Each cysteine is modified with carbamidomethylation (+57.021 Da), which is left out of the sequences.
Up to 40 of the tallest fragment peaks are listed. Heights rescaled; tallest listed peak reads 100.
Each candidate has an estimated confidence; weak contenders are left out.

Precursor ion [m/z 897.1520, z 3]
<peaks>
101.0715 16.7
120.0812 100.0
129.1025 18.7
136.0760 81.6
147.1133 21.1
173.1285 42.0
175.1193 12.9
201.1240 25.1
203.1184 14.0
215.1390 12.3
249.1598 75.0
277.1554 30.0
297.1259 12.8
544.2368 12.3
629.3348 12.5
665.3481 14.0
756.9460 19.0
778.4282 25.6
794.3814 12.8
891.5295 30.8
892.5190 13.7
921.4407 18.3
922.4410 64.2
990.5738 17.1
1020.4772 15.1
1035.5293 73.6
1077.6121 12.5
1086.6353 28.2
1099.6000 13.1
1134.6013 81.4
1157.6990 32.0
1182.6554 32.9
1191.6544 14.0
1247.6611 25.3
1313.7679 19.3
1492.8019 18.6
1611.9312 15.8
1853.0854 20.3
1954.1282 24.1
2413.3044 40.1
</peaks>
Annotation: y1 +K at 147.1133, y11 at 1086.6353, y12 +A at 1157.6990, y14 +GV at 1313.7679, y16++ +AQ at 756.9460, y17 +V at 1611.9312, y19 +LQ at 1853.0854, y20 +T at 1954.1282, y24 at 2413.3044, b2 +YL at 277.1554, y1-H2O at 129.1025, y4-NH3++ at 215.1390, a2 at 249.1598, immonium Q at 101.0715, immonium Y at 136.0760
Proposed sequence: YLSENETLQVAQGVAGAVLDKGSVLK
Match confidence: good
Elemental formula: C118H197N31O40 | Error: +0.3 ppm | Share of listed intensity explained: 39% | Cleavages seen: 9 of 25 | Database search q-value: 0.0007 | From protein: Inosine-5'-monophosphate dehydrogenase (P50098) | Residues: 424-449 | Observed mass: 2688.434 Da | Order taken from the database: Y1-L2, S3-E6, L8-Q9, A11-Q12, G13-V14, G16-L25

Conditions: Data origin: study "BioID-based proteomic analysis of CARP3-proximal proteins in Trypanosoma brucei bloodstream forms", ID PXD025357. Origin (species): Trypanosoma brucei. The study asks which proteins lie close to the flagellar tip protein CARP3, which is needed for social motility and tsetse fly salivary gland colonization in Trypanosoma brucei. Sample conditions: material: cells; time: bloodstream form. The digestion used trypsin. The instrument used was Q Exactive. Fragment peaks have been charge-reduced to 1+ wherever their charge could be determined.